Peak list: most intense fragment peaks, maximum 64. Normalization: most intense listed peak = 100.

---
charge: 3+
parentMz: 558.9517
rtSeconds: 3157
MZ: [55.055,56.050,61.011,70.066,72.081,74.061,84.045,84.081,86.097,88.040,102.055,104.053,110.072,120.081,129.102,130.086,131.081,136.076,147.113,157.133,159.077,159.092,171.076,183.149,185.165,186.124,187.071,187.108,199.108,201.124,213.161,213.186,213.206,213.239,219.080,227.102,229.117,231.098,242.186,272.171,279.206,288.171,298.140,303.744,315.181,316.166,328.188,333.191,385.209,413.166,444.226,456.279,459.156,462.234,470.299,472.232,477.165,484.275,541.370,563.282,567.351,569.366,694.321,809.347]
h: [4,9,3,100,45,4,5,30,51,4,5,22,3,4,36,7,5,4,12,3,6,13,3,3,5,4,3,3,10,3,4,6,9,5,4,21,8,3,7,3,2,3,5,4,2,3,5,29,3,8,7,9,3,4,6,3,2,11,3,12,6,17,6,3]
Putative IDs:
  LKLDVPEADMTEWK	99%
Formula: C75H119N17O24S | Mass error: -0.1 ppm | Cleavages seen: 9 of 13 | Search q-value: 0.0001 | Protein: CTP synthase (pyrG, A0A3F3H0R7) | Position in protein: 269-282 | Species: Fructobacillus tropaeoli | Precursor neutral mass: 1673.833 Da
Annotated peaks:
y1	147.113
y1(2+)	74.061
y2	333.191
y3	462.234
y4	563.282
y5	694.321
y6	809.347
b2	242.186
b4	470.299
b5	569.366
y1-H2O	129.102
y1-NH3	130.086
y2-H2O	315.181
y2-NH3	316.166
y3-H2O	444.226
a5	541.370
internal-AD-CO	159.077
internal-AD	187.071
internal-PE-CO	199.108
internal-LD-CO	201.124
internal-PE	227.102
internal-LD	229.117
internal-TE	231.098
internal-PEA	298.140
internal-LDV	328.188
internal-PEAD	413.166
internal-KLDV	456.279
internal-DMTE	477.165
immonium P	70.066
immonium V	72.081
immonium E-H2O	84.045
immonium K-NH3	84.081
immonium L/I	86.097
immonium D	88.040
immonium E	102.055
immonium M	104.053
immonium W	159.092

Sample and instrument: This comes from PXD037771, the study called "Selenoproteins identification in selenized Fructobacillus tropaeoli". Organism of origin: Fructobacillus tropaeoli. The sample: strain: CRL 2034; material: cell-free extract; medium: MRSf; time: 24 h growth; extract: size-exclusion chromatography selenium peak fraction, trypsin digest. The protease here was trypsin. Data were collected with HCD fragmentation on Q Exactive HF.